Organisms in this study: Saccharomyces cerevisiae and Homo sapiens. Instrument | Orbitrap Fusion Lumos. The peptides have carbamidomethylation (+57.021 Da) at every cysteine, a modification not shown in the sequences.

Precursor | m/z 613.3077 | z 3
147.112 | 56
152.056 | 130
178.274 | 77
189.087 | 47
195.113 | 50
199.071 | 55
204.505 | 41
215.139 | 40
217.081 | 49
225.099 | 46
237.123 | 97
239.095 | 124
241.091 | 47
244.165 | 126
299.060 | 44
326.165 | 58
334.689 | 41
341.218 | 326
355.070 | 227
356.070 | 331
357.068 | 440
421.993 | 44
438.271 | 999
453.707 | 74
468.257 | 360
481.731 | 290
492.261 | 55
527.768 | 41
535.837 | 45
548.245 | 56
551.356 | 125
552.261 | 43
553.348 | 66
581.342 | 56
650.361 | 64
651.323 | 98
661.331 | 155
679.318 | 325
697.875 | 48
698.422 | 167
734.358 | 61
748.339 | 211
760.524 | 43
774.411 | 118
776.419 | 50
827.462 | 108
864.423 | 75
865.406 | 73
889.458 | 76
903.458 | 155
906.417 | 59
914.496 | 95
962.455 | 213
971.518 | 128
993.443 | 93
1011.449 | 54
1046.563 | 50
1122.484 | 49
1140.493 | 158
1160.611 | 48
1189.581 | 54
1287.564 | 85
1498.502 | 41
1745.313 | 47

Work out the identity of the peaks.
y1: 147.11
y2: 244.17
y3: 341.22
y4: 438.27
y5: 551.36
y6: 698.42
y7: 827.46
y8: 914.50
y9: 971.52
b5: 679.32
b9: 1011.45
b10: 1140.49
b11: 1287.56
b4-H3PO4: 468.26
b5-H3PO4: 581.34
b6-H2O: 748.34
b6-H3PO4²⁺: 334.69
b8-H2O²⁺: 453.71
b9-H2O: 993.44
b10-H2O: 1122.48
b11-H3PO4: 1189.58
a5: 651.32
int(ST): 189.09
int(PP): 195.11
int(SE-H2O): 199.07
int(SE): 217.08

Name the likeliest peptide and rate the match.
RES[Phospho]IISTGSEFLPPPK
How sure: 99%
Alternatives: none

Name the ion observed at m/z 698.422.
m/z 698.422 = y6; the last 6 residues (FLPPPK), charge 1+.